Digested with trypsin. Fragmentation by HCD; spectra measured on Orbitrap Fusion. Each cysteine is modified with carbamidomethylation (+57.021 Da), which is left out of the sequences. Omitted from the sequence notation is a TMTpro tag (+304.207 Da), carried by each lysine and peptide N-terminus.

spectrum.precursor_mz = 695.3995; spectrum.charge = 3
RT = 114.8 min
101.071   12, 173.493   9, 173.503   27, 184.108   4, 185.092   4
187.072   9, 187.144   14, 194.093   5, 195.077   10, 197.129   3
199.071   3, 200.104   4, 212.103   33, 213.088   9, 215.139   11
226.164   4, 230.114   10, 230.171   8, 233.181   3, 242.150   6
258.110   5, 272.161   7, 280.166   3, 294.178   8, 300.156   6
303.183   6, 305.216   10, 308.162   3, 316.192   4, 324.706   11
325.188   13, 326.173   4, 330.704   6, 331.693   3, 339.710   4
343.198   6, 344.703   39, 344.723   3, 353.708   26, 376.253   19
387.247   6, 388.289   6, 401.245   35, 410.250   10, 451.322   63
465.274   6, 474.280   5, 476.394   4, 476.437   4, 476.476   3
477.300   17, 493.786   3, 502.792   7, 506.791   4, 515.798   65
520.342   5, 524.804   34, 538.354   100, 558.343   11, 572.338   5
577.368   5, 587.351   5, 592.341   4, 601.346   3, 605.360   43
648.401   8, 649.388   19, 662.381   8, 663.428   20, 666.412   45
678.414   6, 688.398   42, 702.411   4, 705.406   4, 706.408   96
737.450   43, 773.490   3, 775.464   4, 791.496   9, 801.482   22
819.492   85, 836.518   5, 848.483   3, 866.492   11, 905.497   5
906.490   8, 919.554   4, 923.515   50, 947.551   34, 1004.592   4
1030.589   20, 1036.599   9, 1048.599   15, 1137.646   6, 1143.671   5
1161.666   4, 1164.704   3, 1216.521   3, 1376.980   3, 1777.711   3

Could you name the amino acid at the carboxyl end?
Lysine [K].

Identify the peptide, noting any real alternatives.
ATQTLQTLGEAQSK
Est. probability: 0.99

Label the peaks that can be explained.
101.071: Imm-Q
187.072: int. GE
187.144: int. TL-CO
197.129: int. TL-H2O
200.104: int. AQ
212.103: int. TQ-H2O
215.139: int. TL
226.164: y1 2+
230.114: int. TQ
242.150: int. LQ
258.110: int. GEA
272.161: int. TLG
300.156: int. LGE
305.216: cleaved tag
324.706: y3-H2O 2+
325.188: int. QTL-H2O
343.198: int. QTL
376.253: b1
451.322: y1
477.300: b2
520.342: y2-H2O
538.354: y2
577.368: a3
587.351: b3-H2O
605.360: b3
648.401: y3-H2O
649.388: y3-NH3
666.412: y3
678.414: a4
688.398: b4-H2O
706.408: b4
737.450: y4
791.496: a5
801.482: b5-H2O
819.492: b5
848.483: y5-H2O
866.492: y5
905.497: y6-H2O
906.490: y6-NH3
919.554: a6
923.515: y6
947.551: b6
1030.589: b7-H2O
1036.599: y7
1048.599: b7
1137.646: y8
1143.671: b8-H2O

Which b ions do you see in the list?
b1, b2, b3, b4, b5, b6 and b7.

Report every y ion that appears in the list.
y1, y2, y3, y4, y5, y6, y7 and y8.

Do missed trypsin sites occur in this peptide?
Missed sites: 0.

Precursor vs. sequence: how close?
From the calculated m/z, 695.3996, an error of -0.2 ppm follows.